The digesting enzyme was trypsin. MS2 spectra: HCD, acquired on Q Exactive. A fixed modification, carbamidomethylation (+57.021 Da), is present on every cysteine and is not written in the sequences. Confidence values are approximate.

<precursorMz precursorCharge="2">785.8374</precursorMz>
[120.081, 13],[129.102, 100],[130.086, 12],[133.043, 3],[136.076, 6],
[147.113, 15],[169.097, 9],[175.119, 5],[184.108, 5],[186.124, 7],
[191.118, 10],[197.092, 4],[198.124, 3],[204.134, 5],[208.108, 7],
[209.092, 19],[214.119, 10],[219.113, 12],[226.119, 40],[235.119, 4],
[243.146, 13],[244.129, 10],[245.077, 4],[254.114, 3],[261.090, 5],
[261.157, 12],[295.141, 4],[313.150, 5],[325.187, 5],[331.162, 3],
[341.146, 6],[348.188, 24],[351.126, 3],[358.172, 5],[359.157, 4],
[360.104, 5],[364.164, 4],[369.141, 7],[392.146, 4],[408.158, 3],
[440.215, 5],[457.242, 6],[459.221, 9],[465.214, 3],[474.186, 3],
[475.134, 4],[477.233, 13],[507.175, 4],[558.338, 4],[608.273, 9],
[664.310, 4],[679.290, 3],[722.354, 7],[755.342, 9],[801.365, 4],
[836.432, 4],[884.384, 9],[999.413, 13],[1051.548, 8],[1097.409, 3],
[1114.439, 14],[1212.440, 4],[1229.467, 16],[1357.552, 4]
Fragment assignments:
- 147.113: y1 +K
- 261.157: y2 +N
- 348.188: y3 +S
- 477.233: y4 +E
- 608.273: y5 +M
- 755.342: y6 +F
- 884.384: y7 +E
- 999.413: y8 +D
- 1114.439: y9 +N(+0.98)
- 1229.467: y10 +D
- 1357.552: y11 +K
- 679.290: y11++
- 214.119: b2 +VN
- 457.242: b4 +KD
- 129.102: y1-H2O
- 130.086: y1-NH3
- 243.146: y2-H2O
- 244.129: y2-NH3
- 331.162: y3-NH3
- 459.221: y4-H2O
- 1097.409: y9-NH3
- 1212.440: y10-NH3
- 197.092: b2-NH3
- 325.187: b3-NH3
- 440.215: b4-NH3
- 186.124: a2
- 358.172: int. NKD
- 359.157: int. KDN(+0.98)
- 360.104: int. N(+0.98)DE
- 392.146: int. DEF
- 408.158: int. EFM
- 474.186: int. KDN(+0.98)D
- 475.134: int. DN(+0.98)DE
- 507.175: int. N(+0.98)DEF
- 120.081: imm(F)
Possible sequences: {"VNKDN(+0.98)DEFMESNK": "99%"}
Chemical formula: C64H99N17O27S; Monoisotopic mass: 1569.6617 Da; Share of listed intensity explained: 65%; Neutral mass: 1569.660 Da